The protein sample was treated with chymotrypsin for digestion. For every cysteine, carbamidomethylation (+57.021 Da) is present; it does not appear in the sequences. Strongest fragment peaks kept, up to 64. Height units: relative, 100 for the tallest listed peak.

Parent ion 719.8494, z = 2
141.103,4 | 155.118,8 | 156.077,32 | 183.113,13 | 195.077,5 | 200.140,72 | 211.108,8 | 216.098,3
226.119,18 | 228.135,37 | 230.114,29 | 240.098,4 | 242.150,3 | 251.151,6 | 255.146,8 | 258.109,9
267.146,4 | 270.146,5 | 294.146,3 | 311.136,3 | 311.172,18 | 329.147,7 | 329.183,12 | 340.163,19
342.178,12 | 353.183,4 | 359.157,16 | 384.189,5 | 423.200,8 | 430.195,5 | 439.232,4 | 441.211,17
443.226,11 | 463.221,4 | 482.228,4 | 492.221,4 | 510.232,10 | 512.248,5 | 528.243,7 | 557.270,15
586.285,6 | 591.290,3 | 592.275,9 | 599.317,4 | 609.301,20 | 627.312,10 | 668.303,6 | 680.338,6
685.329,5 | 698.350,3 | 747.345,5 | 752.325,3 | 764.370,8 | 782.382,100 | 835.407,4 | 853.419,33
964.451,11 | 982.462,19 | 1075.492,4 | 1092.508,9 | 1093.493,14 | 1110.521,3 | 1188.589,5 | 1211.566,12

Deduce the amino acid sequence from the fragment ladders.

Precursor neutral mass is 1437.684 Da (m/z 719.8494, charge state 2+).

Reading from the C-terminal end, the y series starts at water plus a proton (19.018):
y1 156.077: +137.059 = H
y2 255.146: +99.069 = V
y3 342.178: +87.032 = S
y4 443.226: +101.048 = T
y5 557.270: +114.044 = N
y6 685.329: +128.059 = Q
y7 782.382: +97.053 = P
y8 853.419: +71.037 = A
y9 982.462: +129.043 = E
y10 1110.521: +128.059 = Q
y11 1211.566: +101.045 = T
Subtracting the last y ion from MH+: 227.13 = a gap that may be A + R, or L/I + N, or Q + V (this step gives no order)

b series (read from the N-terminus; start 1.007, a proton):
b2 228.135: +227.128 = a gap that may be A + R, or L/I + N, or Q + V (this step gives no order)
b3 329.183: +101.048 = T
b5 586.285: +257.102 = a gap that may be A + W, or C(+57.02) + P, or E + Q (this step gives no order)

Partial sequence: [227.128]TQEAPQNTSVH.

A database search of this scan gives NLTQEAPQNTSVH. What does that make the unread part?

- NL: calculated 227.127, observed 227.128
Total: 1437.685 Da calculated, 1437.684 Da from the precursor.

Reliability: confident
Interpreted peaks: 156.077 y1, 200.140 a2, 211.108 b2-NH3, 216.098 int NT, 226.119 int PQ, 228.135 b2, 230.114 int TQ, 240.098 int QE-H2O, 255.146 y2, 258.109 int QE, 311.136 int QEA-H2O, 311.172 b3-H2O, 329.147 int QEA, 329.183 b3, 340.163 int PQN, 342.178 y3, 359.157 int TQE, 430.195 int TQEA, 439.232 b4-H2O, 441.211 int PQNT, 443.226 y4, 528.243 int PQNTS, 557.270 y5, 586.285 b5, 627.312 int PQNTSV, 668.303 y6-NH3, 685.329 y6, 764.370 y7-H2O, 782.382 y7, 835.407 y8-H2O, 853.419 y8, 964.451 y9-H2O, 982.462 y9, 1092.508 y10-H2O, 1093.493 y10-NH3, 1110.521 y10, 1211.566 y11